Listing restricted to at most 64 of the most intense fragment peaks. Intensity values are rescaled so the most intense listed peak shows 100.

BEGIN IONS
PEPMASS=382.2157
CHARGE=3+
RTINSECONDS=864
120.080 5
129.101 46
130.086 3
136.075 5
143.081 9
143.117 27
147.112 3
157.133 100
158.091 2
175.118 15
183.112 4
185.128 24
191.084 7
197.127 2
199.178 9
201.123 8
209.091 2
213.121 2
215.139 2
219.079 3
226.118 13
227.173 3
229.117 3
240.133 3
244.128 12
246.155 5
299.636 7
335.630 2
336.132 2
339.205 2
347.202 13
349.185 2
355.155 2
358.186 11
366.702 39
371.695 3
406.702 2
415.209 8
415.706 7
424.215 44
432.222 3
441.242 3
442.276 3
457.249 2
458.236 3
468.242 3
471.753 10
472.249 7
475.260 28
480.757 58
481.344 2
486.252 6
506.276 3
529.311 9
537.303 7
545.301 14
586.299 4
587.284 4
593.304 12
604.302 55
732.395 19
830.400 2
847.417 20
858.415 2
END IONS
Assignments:
y1	175.118
y2	246.155
y3	347.202
y4	475.260
y5	604.302
y6	732.395
y6²⁺	366.702
y7	847.417
y7²⁺	424.215
y8²⁺	480.757
y9²⁺	537.303
b2	185.128
y1-NH3	158.091
y4-H2O	457.249
y4-NH3	458.236
y6-NH3²⁺	358.186
y7-NH3	830.400
y7-H2O²⁺	415.209
y7-NH3²⁺	415.706
y8-H2O²⁺	471.753
y8-NH3²⁺	472.249
b8-H2O²⁺	441.242
a2	157.133
int LL-CO	199.178
int LD-CO	201.123
int LL	227.173
int LD	229.117
int DK	244.128
int LDKE	486.252
Best hit: ALLDKEQTAR (0.99)
Modified residues: none
Chemical formula: C48H85N15O17
Source protein: Condensin complex subunit capg-1 (capg-1, G5EFJ4)
Protein positions: 238-247
Taxon: Caenorhabditis elegans
Order not fixed by the main ion series: none

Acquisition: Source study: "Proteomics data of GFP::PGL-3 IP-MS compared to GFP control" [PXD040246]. Source species: Caenorhabditis elegans. Proteolytic enzyme: trypsin. The mass spectrometer used was Orbitrap Exploris 480, with HCD as the fragmentation method.